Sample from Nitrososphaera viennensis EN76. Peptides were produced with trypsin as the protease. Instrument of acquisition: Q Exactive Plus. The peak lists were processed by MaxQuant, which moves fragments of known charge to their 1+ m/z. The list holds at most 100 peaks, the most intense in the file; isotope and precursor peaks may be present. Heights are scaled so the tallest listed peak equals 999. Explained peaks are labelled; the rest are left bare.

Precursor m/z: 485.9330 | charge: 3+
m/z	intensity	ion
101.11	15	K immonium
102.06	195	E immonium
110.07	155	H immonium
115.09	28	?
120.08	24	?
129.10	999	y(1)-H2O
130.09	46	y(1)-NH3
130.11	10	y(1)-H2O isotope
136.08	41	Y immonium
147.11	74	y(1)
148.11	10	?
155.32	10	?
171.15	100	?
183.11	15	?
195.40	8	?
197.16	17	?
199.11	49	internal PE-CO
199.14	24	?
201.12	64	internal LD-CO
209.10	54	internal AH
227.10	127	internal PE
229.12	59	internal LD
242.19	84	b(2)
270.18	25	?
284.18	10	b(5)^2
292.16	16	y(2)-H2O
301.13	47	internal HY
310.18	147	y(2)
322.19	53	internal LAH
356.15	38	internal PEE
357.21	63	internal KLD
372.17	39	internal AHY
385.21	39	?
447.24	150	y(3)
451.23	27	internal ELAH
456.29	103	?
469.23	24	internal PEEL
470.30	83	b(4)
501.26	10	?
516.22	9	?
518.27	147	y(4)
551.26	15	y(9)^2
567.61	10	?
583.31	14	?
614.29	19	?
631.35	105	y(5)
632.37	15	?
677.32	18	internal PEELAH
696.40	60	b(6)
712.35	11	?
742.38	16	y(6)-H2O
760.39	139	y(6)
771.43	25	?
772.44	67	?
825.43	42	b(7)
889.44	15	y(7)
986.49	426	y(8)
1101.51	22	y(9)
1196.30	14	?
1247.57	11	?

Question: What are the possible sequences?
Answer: IKLDPEELAHYK
Estimated confidence: 99%

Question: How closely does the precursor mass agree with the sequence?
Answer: Referenced to the computed m/z of 485.9329, the error is +0.2 ppm.

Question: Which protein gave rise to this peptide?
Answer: Multifunctional fusion protein (rpoA, A0A060HJ87), residues 160 to 171.